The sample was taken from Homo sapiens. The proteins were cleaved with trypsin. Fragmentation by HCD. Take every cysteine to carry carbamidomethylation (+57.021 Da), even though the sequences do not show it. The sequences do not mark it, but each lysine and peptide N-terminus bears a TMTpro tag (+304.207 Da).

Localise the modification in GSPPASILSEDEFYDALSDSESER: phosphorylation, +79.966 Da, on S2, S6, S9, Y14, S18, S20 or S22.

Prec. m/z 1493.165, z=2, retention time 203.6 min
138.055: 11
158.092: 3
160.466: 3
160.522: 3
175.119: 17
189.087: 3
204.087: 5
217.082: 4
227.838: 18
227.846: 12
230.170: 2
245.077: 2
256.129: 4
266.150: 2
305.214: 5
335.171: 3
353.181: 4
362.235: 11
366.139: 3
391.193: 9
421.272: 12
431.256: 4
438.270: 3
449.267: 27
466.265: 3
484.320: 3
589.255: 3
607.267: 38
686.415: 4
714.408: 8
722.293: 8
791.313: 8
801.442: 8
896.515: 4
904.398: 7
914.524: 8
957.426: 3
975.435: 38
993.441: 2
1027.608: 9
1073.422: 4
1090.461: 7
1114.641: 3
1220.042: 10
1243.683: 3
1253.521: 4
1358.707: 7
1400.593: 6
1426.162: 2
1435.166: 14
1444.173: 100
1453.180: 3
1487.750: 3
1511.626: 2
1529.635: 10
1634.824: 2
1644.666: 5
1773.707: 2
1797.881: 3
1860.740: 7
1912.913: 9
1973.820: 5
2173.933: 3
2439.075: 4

S18 carries the modification: GSPPASILSEDEFYDALS[Phospho]DSESER. Evidence: y5 at 607.267 and y6 at 722.293. Fits S18. Does not fit S20. The ions y9 at 1073.422, b14 at 1797.881 and b15 at 1912.913 fit S18 and not Y14. Ion(s) y3 at 391.193, y5 at 607.267 and y6 at 722.293: match for S18, no match for S22.

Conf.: 99%
Marked peaks: 1444.173 is prec-H3PO4++, 975.435 is y9-H3PO4, 607.267 is y5, 449.267 is b2, 175.119 is y1, 421.272 is a2, 362.235 is b1, 1529.635 is y13-H3PO4, 1220.042 is y22-H3PO4++, 1912.913 is b15, 391.193 is y3, 1027.608 is b8, 714.408 is b5, 914.524 is b7, 722.293 is y6, 801.442 is b6, 791.313 is y7-H3PO4, 1090.461 is y10-H3PO4, 1860.740 is y16-H3PO4, 904.398 is y8-H3PO4, 1358.707 is b11, 1400.593 is y12-H3PO4, 305.214 is tag ion, 1973.820 is y17-H3PO4, 1644.666 is y14-H3PO4, 2439.075 is y22-H3PO4, 1253.521 is y11-H3PO4, 896.515 is b7-H2O, 256.129 is int(PAS), 431.256 is b2-H2O, 353.181 is int(SPPA), 686.415 is a5, 1073.422 is y9, 217.082 is int(SE), 466.265 is int(PPASI), 589.255 is y5-H2O, 1797.881 is b14, 189.087 is int(SE-CO), 1243.683 is b10, 2173.933 is y19-H3PO4, 1114.641 is b9, 158.092 is y1-NH3, 1487.750 is b12, 245.077 is int(ED), 266.150 is int(PPA), 1634.824 is b13, 1773.707 is y15-H3PO4